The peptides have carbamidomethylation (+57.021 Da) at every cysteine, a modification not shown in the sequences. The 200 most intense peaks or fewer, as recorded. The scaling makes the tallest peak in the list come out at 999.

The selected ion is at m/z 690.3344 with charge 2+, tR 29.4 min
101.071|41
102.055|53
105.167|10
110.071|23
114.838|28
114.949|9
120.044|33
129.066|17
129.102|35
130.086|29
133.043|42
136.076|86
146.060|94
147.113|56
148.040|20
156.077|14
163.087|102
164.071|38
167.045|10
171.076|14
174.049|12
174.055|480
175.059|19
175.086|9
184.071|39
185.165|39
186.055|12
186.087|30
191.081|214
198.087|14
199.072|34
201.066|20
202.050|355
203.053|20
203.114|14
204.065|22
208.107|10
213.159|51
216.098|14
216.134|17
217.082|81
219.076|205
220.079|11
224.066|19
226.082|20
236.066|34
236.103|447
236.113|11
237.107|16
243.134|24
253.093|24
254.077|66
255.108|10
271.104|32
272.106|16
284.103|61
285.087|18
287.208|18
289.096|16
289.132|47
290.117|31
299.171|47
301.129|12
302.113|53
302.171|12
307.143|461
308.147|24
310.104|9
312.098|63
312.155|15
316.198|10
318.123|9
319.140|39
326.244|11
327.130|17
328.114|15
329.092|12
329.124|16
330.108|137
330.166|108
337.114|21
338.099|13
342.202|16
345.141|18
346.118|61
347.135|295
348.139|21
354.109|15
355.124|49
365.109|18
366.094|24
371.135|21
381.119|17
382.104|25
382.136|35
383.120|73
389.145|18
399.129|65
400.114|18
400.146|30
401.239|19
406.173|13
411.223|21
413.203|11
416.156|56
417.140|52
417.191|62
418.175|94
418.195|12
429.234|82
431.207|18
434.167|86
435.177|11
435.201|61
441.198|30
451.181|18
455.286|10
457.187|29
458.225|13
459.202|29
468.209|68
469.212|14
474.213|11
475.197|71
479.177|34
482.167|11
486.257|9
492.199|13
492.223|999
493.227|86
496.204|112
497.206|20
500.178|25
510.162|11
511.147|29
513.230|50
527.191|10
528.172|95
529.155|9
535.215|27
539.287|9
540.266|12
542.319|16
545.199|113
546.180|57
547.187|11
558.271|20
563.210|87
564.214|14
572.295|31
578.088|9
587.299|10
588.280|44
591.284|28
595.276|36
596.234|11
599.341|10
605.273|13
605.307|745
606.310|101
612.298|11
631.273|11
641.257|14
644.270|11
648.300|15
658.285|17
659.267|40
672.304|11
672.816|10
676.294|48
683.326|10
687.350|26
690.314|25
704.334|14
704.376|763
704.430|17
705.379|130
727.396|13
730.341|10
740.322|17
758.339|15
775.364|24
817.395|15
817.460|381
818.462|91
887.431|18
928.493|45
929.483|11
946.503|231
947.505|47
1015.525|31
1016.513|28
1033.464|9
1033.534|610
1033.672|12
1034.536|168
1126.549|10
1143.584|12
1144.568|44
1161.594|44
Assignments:
| m/z | ion |
|---|---|
| 147.113 | y1 +K |
| 307.143 | y2 +C |
| 435.201 | y3 +Q |
| 492.223 | y4 +G |
| 605.307 | y5 +I |
| 704.376 | y6 +V |
| 817.460 | y7 +I |
| 946.503 | y8 +E |
| 1033.534 | y9 +S |
| 1161.594 | y10 +Q |
| 347.135 | b2 +W[+31.9898]Q |
| 434.167 | b3 +S |
| 563.210 | b4 +E |
| 676.294 | b5 +I |
| 775.364 | b6 +V |
| 129.102 | y1-H2O |
| 130.086 | y1-NH3 |
| 289.132 | y2-H2O |
| 290.117 | y2-NH3 |
| 417.191 | y3-H2O |
| 418.175 | y3-NH3 |
| 474.213 | y4-H2O |
| 475.197 | y4-NH3 |
| 588.280 | y5-NH3 |
| 687.350 | y6-NH3 |
| 928.493 | y8-H2O |
| 929.483 | y8-NH3 |
| 1015.525 | y9-H2O |
| 1016.513 | y9-NH3 |
| 1143.584 | y10-H2O |
| 1144.568 | y10-NH3 |
| 572.295 | y10-H2O²⁺ |
| 329.124 | b2-H2O |
| 330.108 | b2-NH3 |
| 416.156 | b3-H2O |
| 417.140 | b3-NH3 |
| 545.199 | b4-H2O |
| 546.180 | b4-NH3 |
| 658.285 | b5-H2O |
| 659.267 | b5-NH3 |
| 758.339 | b6-NH3 |
| 191.081 | a1 |
| 319.140 | a2 |
| 406.173 | a3 |
| 535.215 | a4 |
| 648.300 | a5 |
| 185.165 | int IV-CO |
| 186.087 | int GQ |
| 198.087 | int QS-H2O |
| 199.072 | int SE-H2O |
| 213.159 | int IV |
| 216.098 | int QS |
| 217.082 | int SE |
| 243.134 | int EI |
| 289.096 | int QC |
| 299.171 | int IGQ |
| 312.155 | int SEI-H2O |
| 326.244 | int IVI |
| 327.130 | int QSE-H2O |
| 330.166 | int SEI |
| 342.202 | int EIV |
| 345.141 | int QSE |
| 346.118 | int GQC |
| 429.234 | int SEIV |
| 455.286 | int EIVI |
| 458.225 | int QSEI |
| 459.202 | int IGQC |
| 101.071 | immonium Q |
| 102.055 | immonium E |
| 133.043 | immonium C(cam) |
| 308.147 | y2+i |
| 348.139 | b2+i |
| 418.195 | y3-H2O+i |
| 493.227 | y4+i |
| 547.187 | b4-NH3+i |
| 564.214 | b4+i |
| 606.310 | y5+i |
| 705.379 | y6+i |
| 818.462 | y7+i |
| 947.505 | y8+i |
| 1034.536 | y9+i |
Interpretation: W[+31.9898]QSEIVIGQCK 90%
Molecular formula: C59H94N16O20S | Mass error: -0.6 ppm | Backbone bonds with an ion: 10 of 10 | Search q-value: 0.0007 | Taxon: Mus musculus

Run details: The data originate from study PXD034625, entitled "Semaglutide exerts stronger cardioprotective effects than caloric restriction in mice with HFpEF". Species sampled: Mus musculus. Sample details: material: blood plasma. Protein digestion was performed with trypsin. Fragmentation technique: HCD.